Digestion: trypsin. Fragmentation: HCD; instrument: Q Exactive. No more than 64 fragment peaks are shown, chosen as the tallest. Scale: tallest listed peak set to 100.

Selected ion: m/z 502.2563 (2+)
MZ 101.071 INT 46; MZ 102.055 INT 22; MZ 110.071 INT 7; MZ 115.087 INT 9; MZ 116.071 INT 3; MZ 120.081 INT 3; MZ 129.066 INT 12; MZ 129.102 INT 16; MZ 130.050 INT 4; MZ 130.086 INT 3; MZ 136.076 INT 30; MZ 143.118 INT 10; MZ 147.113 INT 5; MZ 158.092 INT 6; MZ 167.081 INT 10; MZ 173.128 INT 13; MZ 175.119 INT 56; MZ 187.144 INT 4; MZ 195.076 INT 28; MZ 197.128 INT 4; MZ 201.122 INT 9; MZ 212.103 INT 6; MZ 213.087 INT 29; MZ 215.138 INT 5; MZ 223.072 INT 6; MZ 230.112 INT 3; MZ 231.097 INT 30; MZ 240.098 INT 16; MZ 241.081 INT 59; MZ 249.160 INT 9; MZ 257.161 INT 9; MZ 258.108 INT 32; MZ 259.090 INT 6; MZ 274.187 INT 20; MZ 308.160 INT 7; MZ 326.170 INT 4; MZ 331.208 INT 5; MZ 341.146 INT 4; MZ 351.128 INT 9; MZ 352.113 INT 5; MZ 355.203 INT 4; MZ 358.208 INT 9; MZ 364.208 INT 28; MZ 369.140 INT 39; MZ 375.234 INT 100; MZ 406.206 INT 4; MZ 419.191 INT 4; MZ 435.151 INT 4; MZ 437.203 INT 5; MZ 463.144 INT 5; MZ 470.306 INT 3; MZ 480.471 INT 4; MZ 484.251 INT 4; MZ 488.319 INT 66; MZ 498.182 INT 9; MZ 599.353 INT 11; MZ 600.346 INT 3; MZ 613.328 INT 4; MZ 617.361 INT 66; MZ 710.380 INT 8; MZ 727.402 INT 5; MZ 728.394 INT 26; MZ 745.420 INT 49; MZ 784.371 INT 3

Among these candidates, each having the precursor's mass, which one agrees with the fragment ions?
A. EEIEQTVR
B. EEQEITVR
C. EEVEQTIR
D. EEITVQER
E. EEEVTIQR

B fits best.

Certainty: 99%
Identified fragments: {"101.07": "Imm-Q", "102.06": "a1", "158.09": "y1-NH3", "173.13": "internal-TV-CO", "175.12": "y1", "187.14": "internal-IT-CO", "197.13": "internal-IT-H2O", "201.12": "internal-TV", "215.14": "internal-IT", "230.11": "internal-EQ-CO", "231.10": "a2", "240.10": "internal-EQ-H2O", "241.08": "b2-H2O", "257.16": "y2-NH3", "258.11": "internal-EQ", "259.09": "b2", "274.19": "y2", "358.21": "y3-NH3", "364.21": "y6-H2O²⁺", "369.14": "b3-H2O", "375.23": "y3", "470.31": "y4-H2O", "488.32": "y4", "498.18": "b4-H2O", "599.35": "y5-H2O", "617.36": "y5", "727.40": "y6-H2O", "728.39": "y6-NH3", "745.42": "y6"}